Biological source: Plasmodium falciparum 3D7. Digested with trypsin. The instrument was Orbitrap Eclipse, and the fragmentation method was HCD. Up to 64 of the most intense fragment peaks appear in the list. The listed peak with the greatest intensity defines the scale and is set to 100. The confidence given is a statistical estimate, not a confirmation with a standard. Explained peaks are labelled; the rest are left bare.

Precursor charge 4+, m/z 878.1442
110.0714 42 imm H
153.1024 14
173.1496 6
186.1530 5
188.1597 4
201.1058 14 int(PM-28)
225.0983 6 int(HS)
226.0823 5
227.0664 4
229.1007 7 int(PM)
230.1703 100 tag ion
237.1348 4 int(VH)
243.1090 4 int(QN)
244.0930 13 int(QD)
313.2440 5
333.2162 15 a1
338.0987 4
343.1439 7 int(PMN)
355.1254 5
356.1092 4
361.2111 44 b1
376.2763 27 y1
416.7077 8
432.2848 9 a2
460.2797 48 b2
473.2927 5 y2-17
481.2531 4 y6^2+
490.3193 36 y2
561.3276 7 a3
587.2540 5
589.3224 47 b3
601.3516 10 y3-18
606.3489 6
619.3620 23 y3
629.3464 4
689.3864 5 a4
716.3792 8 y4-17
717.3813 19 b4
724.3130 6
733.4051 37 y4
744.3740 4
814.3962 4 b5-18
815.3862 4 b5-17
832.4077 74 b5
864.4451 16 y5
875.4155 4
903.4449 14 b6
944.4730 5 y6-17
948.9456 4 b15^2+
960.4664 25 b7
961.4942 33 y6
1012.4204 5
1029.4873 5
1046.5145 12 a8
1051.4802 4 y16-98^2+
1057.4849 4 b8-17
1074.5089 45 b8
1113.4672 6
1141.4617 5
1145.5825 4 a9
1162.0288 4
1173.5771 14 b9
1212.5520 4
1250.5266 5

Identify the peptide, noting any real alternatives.
[+229.1629]-MVEQDAGNVHSNNRDQNS[+79.9663]NEPMNENK[+229.1629] (90%); or [+229.1629]-MVEQDAGNVHS[+79.9663]NNRDQNSNEPMNENK[+229.1629] (10%)
The doubt is over which residue is modified.

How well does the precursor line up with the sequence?
By calculation the m/z is 878.1448, which means an error of -0.7 ppm.

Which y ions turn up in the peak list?
y1, y2, y3, y4, y5 and y6.